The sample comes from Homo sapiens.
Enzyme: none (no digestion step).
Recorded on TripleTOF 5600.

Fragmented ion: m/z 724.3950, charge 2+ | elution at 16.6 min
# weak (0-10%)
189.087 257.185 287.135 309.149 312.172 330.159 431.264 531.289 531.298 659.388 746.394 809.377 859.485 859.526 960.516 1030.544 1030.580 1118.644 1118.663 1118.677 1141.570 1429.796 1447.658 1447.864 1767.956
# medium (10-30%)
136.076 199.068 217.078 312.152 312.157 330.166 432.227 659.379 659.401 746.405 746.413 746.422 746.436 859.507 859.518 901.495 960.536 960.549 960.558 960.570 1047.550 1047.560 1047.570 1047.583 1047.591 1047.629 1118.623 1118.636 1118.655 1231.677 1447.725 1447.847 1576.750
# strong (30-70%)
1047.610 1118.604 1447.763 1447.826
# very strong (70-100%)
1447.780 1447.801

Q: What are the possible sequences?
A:
  DTLASTLSKVREQ	99%

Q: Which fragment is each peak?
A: y(3)+ = 432.227, y(4)+ = 531.289, y(5)+ = 659.379, y(6)+ = 746.413, y(7)+ = 859.507, y(8)+ = 960.549, y(9)+ = 1047.583, y(10)+ = 1118.623, y(11)+ = 1231.677, b(2)+ = 217.078, b(3)+ = 330.166, y(9)-NH3+ = 1030.544, b(2)-H2O+ = 199.068, b(3)-H2O+ = 312.157, a(2)+ = 189.087, parent+ = 1447.780